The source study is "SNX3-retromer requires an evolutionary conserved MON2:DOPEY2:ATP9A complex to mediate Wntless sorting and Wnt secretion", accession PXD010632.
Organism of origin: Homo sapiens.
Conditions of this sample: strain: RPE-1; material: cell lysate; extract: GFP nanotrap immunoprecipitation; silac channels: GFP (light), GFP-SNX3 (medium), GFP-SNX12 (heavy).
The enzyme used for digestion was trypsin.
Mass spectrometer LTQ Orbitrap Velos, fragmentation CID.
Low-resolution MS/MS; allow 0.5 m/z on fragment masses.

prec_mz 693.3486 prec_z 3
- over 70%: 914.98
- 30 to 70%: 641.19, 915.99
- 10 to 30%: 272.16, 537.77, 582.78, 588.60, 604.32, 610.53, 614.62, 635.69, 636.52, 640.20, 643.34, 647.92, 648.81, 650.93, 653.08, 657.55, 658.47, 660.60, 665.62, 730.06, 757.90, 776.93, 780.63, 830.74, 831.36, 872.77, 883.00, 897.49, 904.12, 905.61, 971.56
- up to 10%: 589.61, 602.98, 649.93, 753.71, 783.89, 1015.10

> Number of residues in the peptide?
Residues: 19.

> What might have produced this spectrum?
K(+8.01)LPATTATPDSSK(+8.01)TEM(+15.99)DSR(+10.01) (0.99)

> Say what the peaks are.
914.98 → y17^2
904.12 → b17^2
971.56 → y18^2
780.63 → y14^2
610.53 → y17^3
272.16 → y2
831.36 → y15^2
730.06 → y13^2